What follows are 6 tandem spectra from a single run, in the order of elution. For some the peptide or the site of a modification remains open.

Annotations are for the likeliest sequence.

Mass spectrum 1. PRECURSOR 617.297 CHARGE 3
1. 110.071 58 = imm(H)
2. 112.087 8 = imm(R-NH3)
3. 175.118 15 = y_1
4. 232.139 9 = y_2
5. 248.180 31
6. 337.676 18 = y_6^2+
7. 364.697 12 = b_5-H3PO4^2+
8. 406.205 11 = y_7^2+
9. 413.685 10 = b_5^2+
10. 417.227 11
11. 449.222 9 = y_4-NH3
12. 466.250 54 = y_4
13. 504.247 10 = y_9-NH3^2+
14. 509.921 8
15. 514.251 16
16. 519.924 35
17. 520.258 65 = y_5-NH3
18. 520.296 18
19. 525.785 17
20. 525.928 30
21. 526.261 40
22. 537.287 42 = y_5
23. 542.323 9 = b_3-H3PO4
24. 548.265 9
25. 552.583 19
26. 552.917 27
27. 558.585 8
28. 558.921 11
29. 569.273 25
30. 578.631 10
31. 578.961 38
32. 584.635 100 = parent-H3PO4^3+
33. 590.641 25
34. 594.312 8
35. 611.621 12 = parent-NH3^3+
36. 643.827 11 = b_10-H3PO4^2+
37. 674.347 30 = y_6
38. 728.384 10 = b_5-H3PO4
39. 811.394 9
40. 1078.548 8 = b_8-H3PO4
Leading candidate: [+229.1629]-RS[+79.9663]SADVNHHAPHGR
Reliability: uncertain
Runners-up: [+229.1629]-RSS[+79.9663]ADVNHHAPHGR, uncertain
These differ only in where the modification sits.

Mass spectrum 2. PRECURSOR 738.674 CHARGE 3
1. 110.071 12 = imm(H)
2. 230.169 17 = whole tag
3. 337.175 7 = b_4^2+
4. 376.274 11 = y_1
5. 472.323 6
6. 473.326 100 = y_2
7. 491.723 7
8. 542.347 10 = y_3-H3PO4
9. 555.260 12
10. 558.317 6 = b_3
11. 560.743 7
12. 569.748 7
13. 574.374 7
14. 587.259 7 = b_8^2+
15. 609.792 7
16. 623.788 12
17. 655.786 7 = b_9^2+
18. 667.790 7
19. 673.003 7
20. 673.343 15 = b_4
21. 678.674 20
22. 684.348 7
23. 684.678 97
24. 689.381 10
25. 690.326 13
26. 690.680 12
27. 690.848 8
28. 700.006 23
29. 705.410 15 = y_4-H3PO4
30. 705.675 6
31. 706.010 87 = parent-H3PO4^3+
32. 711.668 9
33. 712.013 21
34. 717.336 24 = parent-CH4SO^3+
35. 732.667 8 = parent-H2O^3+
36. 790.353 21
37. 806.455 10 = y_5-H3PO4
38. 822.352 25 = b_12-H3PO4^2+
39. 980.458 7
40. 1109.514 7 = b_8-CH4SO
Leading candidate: [+229.1629]-GRDDM[+15.9949]SHEHTYS[+79.9663]PK[+229.1629]
Reliability: secure
Runners-up: none
Modified residues: a TMT 6/10/11-plex tag on the N-terminus, oxidation on M5, phosphorylation on S12 and a TMT 6/10/11-plex tag on K14 | Elemental formula: C84[13C]8H143N24[15N]2O33PS | Backbone bonds with an ion: 6 of 13 | Residues whose order the peaks leave open: G1-D3, M5-E8, T10-S12

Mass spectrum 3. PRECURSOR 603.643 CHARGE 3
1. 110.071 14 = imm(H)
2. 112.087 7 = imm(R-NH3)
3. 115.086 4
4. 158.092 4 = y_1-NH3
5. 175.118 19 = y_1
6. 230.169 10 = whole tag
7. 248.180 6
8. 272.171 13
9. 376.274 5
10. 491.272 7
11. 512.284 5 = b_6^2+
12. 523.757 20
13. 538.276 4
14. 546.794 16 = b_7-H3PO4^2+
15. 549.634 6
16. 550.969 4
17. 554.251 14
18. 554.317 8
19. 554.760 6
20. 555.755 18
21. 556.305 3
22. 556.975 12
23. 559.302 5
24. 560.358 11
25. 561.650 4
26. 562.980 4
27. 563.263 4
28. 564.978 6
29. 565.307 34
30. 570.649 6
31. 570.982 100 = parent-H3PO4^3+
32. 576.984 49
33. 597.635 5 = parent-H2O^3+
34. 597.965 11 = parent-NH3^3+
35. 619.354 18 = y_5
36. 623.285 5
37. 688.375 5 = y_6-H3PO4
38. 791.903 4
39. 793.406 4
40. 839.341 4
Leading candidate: [+229.1629]-RETHNRS[+79.9663]PISFR
Reliability: probable
Runners-up: none
Modified residues: a TMT 6/10/11-plex tag on the N-terminus and phosphorylation on S7 | Elemental formula: C71[13C]4H123N25[15N]O24P | Backbone bonds with an ion: 3 of 11 | Residues whose order the peaks leave open: R1-R6, P8-F11

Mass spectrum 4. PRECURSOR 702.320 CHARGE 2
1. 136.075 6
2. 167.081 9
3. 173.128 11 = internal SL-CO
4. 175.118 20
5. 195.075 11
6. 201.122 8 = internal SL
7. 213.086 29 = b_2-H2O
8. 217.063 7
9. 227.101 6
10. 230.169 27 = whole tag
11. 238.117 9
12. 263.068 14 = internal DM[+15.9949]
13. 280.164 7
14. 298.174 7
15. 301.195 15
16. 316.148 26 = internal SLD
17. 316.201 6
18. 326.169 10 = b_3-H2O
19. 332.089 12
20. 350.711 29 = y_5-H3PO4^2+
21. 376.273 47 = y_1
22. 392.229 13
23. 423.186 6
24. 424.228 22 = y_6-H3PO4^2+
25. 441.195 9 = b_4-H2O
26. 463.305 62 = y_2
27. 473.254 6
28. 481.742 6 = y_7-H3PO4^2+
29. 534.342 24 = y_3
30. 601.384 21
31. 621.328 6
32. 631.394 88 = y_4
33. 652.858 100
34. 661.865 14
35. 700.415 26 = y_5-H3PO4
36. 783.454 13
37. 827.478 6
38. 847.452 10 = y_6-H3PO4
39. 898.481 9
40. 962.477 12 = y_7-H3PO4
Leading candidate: [+42.0106]-TSLDM[+15.9949]S[+79.9663]PASK[+229.1629]
Reliability: secure
Runners-up: none
Modified residues: acetylation on the N-terminus, oxidation on M5, phosphorylation on S6 and a TMT 6/10/11-plex tag on K10 | Elemental formula: C52[13C]4H96N12[15N]O24PS | Backbone bonds with an ion: 4 of 9 | Residues whose order the peaks leave open: T1-S6

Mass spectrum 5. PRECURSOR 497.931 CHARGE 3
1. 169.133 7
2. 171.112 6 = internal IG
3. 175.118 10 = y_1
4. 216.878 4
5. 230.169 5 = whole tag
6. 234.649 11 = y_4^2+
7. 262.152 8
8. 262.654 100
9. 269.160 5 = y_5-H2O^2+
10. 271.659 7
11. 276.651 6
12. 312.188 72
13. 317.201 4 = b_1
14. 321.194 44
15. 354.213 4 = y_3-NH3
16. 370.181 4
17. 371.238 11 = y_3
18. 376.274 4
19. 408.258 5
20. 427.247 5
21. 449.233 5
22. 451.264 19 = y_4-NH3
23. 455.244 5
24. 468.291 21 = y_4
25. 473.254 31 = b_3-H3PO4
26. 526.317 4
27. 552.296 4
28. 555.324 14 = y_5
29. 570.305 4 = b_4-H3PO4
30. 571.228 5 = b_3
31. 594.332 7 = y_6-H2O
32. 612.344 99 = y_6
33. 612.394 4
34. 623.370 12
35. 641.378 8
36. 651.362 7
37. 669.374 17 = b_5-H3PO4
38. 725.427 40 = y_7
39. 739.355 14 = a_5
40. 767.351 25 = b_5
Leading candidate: [+229.1629]-SSS[+79.9663]PVIGSPPVR
Reliability: favoured
Runners-up: [+229.1629]-SS[+79.9663]SPVIGSPPVR, outside chance
These differ only in where the modification sits.

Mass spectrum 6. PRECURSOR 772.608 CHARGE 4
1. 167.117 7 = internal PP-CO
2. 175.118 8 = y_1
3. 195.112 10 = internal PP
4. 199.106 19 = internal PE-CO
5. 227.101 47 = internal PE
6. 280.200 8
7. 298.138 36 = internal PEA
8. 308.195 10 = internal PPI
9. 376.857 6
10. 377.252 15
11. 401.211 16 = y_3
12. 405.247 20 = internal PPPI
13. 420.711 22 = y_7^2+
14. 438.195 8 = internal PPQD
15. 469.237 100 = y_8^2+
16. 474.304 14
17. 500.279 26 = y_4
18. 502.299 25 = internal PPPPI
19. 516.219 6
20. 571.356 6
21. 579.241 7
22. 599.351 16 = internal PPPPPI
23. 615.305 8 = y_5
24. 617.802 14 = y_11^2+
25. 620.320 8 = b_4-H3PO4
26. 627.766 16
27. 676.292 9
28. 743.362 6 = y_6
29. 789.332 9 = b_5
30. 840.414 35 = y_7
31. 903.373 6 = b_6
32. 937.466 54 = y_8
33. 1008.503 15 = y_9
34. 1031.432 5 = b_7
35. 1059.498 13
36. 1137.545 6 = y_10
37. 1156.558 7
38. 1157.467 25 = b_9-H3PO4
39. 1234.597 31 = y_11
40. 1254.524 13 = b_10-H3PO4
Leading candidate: [+229.1629]-S[+79.9663]SSFANQGS[+79.9663]PPPPPIPEAPPQDVPER
Reliability: uncertain
Runners-up: [+229.1629]-SS[+79.9663]SFANQGS[+79.9663]PPPPPIPEAPPQDVPER, outside chance; [+229.1629]-SSS[+79.9663]FANQGS[+79.9663]PPPPPIPEAPPQDVPER, outside chance
These differ only in where the modification sits.

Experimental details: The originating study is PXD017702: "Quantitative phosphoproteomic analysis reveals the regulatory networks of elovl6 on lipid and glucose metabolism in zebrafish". Sample species: Danio rerio. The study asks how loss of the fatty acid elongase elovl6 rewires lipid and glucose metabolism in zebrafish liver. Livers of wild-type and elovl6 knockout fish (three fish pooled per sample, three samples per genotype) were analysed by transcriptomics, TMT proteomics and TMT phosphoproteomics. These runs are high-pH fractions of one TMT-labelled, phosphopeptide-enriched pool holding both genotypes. Peptides were produced with trypsin as the protease. Fragmentation: HCD; instrument: Q Exactive Plus.